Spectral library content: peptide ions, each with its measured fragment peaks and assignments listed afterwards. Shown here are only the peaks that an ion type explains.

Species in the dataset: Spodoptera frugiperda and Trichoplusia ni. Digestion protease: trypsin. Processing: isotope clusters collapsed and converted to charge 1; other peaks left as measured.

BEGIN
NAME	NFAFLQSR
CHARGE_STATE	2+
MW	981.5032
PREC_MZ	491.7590
# M/Z;intensity;Ion
120.081;180;Imm-F
175.119;38;y1
191.118;34;int. FA-CO
219.113;35;int. FA
234.124;454;a2
242.150;15;int. LQ
245.093;55;b2-NH3
245.124;10;y2-NH3
262.119;187;b2
262.151;39;y2
315.146;19;b3-H2O
316.129;36;b3-NH3
332.197;14;int. AFL
333.156;141;b3
373.184;33;y3-NH3
390.210;116;y3
486.269;14;y4-NH3
503.295;231;y4
633.338;21;y5-NH3
650.363;599;y5
703.388;12;y6-H2O
704.371;19;y6-NH3
721.400;1000;y6
868.467;44;y7
END
Estimated confidence: 0.99

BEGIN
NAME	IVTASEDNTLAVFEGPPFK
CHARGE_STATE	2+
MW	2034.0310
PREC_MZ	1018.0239
# M/Z;intensity;Ion
145.097;39;int. TA-CO
173.092;67;int. TA
185.166;371;a2
213.160;373;b2
217.081;62;int. SE
296.197;209;b3-H2O
314.207;146;b3
332.111;34;int. SED
367.236;151;b4-H2O
391.233;48;y3
488.286;771;y4
545.309;932;y5
674.351;276;y6
821.419;1000;y7
920.486;470;y8
991.528;814;y9
1104.608;316;y10
1319.703;172;y12
1434.724;303;y13
1563.762;123;y14
1650.796;178;y15
END
Estimated confidence: 0.99